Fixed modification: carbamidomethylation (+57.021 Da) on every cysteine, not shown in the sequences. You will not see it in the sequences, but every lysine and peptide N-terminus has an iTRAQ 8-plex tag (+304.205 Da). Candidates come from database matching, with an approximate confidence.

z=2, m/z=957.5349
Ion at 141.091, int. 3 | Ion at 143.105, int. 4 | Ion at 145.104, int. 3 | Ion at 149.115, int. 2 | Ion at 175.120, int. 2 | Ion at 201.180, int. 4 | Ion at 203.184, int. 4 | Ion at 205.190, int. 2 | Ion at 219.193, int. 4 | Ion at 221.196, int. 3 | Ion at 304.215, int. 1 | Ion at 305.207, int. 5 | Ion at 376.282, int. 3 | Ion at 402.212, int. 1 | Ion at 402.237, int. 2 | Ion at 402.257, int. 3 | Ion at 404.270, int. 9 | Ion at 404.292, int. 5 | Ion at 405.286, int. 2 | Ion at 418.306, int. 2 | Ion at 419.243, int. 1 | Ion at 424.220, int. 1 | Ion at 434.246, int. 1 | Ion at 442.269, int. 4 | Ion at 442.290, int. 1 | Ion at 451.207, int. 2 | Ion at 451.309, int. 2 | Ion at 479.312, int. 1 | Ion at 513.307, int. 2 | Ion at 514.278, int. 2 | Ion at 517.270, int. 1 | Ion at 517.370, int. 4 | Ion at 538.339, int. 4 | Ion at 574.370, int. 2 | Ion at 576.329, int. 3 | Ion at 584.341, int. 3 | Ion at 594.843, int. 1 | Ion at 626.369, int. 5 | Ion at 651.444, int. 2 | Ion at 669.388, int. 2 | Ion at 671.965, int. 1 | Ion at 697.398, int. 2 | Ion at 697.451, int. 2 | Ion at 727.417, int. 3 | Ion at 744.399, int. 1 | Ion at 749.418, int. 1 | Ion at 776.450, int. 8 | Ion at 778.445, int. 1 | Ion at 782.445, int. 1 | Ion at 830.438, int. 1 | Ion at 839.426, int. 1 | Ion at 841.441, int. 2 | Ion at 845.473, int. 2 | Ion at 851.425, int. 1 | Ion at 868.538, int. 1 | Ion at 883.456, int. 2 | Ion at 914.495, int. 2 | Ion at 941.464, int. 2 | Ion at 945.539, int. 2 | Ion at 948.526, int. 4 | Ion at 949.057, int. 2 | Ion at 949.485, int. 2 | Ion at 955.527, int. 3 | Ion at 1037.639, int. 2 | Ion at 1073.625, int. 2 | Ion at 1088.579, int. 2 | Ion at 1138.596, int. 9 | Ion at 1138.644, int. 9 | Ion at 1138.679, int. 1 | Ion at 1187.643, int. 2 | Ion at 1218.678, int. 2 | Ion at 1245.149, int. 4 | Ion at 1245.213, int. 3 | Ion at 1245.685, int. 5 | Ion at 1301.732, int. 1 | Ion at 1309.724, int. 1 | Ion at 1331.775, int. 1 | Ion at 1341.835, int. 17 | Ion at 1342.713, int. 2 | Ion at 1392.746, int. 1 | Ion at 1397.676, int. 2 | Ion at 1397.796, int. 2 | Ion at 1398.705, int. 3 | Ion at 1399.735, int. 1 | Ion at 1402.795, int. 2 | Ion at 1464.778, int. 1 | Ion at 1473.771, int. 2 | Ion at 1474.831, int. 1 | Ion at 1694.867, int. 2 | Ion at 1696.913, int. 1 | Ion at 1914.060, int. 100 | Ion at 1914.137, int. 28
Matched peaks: 175.12 y1; 517.27 y4; 727.42 y6; 841.44 y7; 1397.68 y13; 517.37 b2; 776.45 b5; 1073.63 b8; 1187.64 b9; 1397.80 b11; 376.28 a1; 948.53 prec-H2O++; 1914.06 prec
Sequences that fit:
1) VIGSDPTVNPIDVQR (0.90)
Modifications: only the fixed ones | Molecular formula: C76[13C]7H140N23[15N]O27 | Calculated monoisotopic mass: 1913.0525 Da | Mass error: +1.4 ppm | Share of listed intensity explained: 37% | Measured neutral mass: 1913.055 Da

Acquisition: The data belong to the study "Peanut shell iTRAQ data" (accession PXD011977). The sample derives from Arachis hypogaea. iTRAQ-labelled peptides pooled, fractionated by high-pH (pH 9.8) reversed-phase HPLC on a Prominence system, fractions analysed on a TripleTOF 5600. The sample: run type: fraction series; material: shell; extract: high-pH reversed-phase peptide fraction; itraq channels: mixed treatment conditions. Proteolysis: trypsin. Note that the instrument was TripleTOF 5600.